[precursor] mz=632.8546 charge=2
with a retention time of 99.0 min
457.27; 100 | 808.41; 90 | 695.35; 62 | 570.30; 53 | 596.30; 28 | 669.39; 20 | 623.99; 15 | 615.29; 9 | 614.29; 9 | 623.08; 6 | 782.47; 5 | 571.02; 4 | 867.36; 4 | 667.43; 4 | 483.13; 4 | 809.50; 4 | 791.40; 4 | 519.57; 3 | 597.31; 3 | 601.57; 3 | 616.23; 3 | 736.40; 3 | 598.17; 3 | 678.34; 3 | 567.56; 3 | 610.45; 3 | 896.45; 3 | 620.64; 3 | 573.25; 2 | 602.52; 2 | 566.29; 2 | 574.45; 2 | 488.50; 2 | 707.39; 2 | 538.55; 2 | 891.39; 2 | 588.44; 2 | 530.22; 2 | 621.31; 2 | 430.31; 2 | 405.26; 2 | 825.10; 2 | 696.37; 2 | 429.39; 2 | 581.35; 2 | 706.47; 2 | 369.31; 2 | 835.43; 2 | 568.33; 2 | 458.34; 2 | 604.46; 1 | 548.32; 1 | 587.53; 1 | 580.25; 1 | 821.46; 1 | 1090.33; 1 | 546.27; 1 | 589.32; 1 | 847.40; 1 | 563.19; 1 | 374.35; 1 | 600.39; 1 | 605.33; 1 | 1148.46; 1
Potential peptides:
* [-17.0265]-QVGTNLVIPGGAR, very strong
Modified residues: cyclisation to pyroglutamate on the N-terminus; Elemental formula: C55H93N17O17; Monoisotopic mass: 1263.6935 Da; Precursor mass error: +0.9 ppm; Cleavages seen: 5 of 12; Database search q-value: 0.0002; Order not fixed by the main ion series: Q1-T4, P9-R13
Interpreted peaks:
y5	457.27
y6	570.30
y7	669.39
y8	782.47
y9	896.45
b5	483.13
b6	596.30
b7	695.35
b8	808.41
b7-NH3	678.34
b8-NH3	791.40
a7	667.43
prec-H2O²⁺	623.99
y5 M+1	458.34
b6 M+1	597.31
b7 M+1	696.37
b8 M+1	809.50

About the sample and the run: The sample analysed here came from Magallana gigas. Recorded for this sample: material: gill mitochondria; extract: phosphoprotein-enriched mitochondrial proteins. Proteolysis: trypsin. Precursor fragmentation: CID. Fragment tolerance: 0.5 m/z.